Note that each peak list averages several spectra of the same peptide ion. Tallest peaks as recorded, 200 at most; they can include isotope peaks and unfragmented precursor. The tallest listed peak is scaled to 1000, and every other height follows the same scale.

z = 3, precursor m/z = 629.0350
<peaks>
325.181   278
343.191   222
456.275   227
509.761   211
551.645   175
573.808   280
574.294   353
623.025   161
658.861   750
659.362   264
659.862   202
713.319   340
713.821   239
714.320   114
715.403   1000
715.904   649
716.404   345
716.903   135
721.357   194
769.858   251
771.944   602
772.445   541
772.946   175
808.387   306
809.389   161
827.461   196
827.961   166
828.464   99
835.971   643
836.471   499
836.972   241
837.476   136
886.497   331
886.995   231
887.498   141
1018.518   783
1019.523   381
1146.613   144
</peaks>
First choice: LTQILGIKPISFQDGVR (0.99)
Formula: C86H145N23O24
Calculated mass: 1884.0833 Da
Explained intensity: 91%
Cleavages seen: 10 of 16
Stretches of unproven order: G6-I7, P9-I10, Q13-R17
Fragment annotation: 574.29 = y5+ | 721.36 = y6+ | 808.39 = y7+ | 1018.52 = y9+ | 509.76 = y9++ | 1146.61 = y10+ | 573.81 = y10++ | 658.86 = y12++ | 715.40 = y13++ | 771.94 = y14++ | 835.97 = y15++ | 886.50 = y16++ | 343.19 = b3+ | 456.28 = b4+ | 827.46 = y15-NH3++ | 325.18 = b3-H2O+ | 623.03 = p-H2O+++ | 659.36 = y12++ iso1 | 659.86 = y12++ iso2 | 715.90 = y13++ iso1 | 716.40 = y13++ iso2 | 716.90 = y13++ iso3 | 772.45 = y14++ iso1 | 772.95 = y14++ iso2 | 809.39 = y7+ iso1 | 827.96 = y15-NH3++ iso1 | 828.46 = y15-NH3++ iso2 | 836.47 = y15++ iso1 | 836.97 = y15++ iso2 | 837.48 = y15++ iso3 | 887.00 = y16++ iso1 | 887.50 = y16++ iso2 | 1019.52 = y9+ iso1

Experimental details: The sample derives from Zea mays. The method of fragmentation was CID.